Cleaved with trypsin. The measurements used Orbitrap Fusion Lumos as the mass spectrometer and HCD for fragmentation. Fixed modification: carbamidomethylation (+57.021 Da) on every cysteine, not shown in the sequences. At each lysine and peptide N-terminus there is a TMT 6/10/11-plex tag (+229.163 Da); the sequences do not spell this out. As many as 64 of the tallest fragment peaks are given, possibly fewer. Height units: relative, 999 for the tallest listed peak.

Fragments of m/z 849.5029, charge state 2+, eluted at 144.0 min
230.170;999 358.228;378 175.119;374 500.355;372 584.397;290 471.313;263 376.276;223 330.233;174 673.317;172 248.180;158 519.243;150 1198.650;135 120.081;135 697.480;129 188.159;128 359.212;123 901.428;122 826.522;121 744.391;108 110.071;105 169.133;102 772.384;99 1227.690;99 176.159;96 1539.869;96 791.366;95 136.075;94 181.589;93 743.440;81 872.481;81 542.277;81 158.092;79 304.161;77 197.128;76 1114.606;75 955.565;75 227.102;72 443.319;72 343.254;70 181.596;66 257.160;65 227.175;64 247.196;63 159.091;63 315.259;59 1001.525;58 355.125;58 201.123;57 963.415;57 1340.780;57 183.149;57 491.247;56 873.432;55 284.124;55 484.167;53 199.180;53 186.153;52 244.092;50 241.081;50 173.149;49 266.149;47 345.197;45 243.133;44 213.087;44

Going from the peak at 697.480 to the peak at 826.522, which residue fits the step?
For a gap of 129.042, the match is glutamate (E), with residue mass 129.043.

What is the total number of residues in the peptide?
Residues: 12.

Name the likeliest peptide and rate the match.
QLLLEEQDLLVR
Est. probability: 0.99

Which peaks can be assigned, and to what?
{"158.092": "y(1)-NH3", "175.119": "y(1)", "230.170": "whole tag", "257.160": "y(2)-NH3", "330.233": "a(1)", "358.228": "b(1)", "443.319": "a(2)", "471.313": "b(2)", "500.355": "y(4)", "584.397": "b(3)", "697.480": "b(4)", "743.440": "y(6)", "826.522": "b(5)", "872.481": "y(7)", "955.565": "b(6)", "1001.525": "y(8)", "1114.606": "y(9)", "1198.650": "b(8)", "1227.690": "y(10)", "1340.780": "y(11)"}
Further peaks fit a co-eluting peptide: ECPGVEPVCVDLGDWEATER, charge 3, m/z 849.73; its peaks: y(2) 304.161, b(2) 519.243, b(4) 673.317, b(5) 772.384, y(6) 791.366, b(6) 901.428, y(8) 963.415